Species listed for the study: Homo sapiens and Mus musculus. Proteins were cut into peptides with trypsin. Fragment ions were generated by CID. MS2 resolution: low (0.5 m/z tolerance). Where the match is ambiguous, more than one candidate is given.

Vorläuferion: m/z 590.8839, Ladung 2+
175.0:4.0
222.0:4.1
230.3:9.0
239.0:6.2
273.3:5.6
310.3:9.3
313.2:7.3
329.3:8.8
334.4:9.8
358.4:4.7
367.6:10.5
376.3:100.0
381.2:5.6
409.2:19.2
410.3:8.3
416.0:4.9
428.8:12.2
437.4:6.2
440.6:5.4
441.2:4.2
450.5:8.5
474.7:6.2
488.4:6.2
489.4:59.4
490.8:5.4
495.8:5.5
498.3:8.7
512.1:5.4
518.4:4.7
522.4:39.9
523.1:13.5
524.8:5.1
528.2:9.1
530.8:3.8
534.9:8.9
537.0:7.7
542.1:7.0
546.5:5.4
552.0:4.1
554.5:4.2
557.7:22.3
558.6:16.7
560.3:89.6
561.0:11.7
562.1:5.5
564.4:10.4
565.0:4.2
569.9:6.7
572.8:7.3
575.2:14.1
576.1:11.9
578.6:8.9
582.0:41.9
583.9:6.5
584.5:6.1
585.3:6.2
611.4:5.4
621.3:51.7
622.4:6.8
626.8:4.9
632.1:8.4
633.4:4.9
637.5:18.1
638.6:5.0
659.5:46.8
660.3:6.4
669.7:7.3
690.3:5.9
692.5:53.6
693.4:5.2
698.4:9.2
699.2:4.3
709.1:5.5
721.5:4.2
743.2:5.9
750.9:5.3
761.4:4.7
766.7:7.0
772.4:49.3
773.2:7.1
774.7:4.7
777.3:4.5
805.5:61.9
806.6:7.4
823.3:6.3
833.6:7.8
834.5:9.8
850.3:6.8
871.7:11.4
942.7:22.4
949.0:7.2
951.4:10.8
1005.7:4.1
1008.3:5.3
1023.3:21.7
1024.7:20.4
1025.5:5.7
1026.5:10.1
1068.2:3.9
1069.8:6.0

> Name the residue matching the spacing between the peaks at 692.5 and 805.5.
The spacing of 113.0 matches leucine or isoleucine (L/I), whose residue mass is 113.1.

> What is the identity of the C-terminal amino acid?
K, lysine.

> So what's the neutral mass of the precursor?
1179.753 Da, which is the difference m/z − 1.00728 multiplied by 2.

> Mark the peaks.
310.3 [b3+], 376.3 [y1+], 409.2 [b4+], 489.4 [y2+], 522.4 [b5+], 560.3 [y3+], 582.0 [parent-H2O++], 621.3 [b6+], 622.4 [b6+ 13C], 659.5 [y4+], 660.3 [y4+ 13C], 692.5 [b7+], 693.4 [b7+ 13C], 772.4 [y5+], 805.5 [b8+], 806.6 [b8+ 13C], 871.7 [y6+], 942.7 [y7+]

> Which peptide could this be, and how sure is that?
  THAVLVALK[+229.1629] (confidence 0.99)